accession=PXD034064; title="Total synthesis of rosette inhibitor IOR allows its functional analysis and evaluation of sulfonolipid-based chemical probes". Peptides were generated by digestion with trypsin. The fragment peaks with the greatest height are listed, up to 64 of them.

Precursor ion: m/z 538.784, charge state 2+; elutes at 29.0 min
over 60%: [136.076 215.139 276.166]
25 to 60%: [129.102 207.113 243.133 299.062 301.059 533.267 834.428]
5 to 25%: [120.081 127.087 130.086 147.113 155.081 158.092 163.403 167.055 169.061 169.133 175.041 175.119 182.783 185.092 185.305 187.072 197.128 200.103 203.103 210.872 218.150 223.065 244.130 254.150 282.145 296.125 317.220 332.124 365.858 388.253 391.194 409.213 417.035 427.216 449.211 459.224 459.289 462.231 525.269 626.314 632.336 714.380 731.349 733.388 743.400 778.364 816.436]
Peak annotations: 175.119 [y1 +R] | 276.166 [y2 +T] | 391.194 [y3 +D] | 462.231 [y4 +A] | 533.267 [y5 +A] | 632.336 [y6 +V] | 733.388 [y7 +T] | 834.428 [y8 +T] | 243.133 [b2 +LE] | 158.092 [y1-NH3] | 427.216 [b4-H2O] | 215.139 [a2] | 185.092 [internal TT-H2O] | 187.072 [internal AD] | 203.103 [internal TT]
Ranking: {"LETTVAADTR": "99%"}
Mods: none
Elemental formula: C44H77N13O18
Calculated monoisotopic mass: 1075.5510 Da
Share of listed intensity explained: 43%
Bonds covered: 8 of 9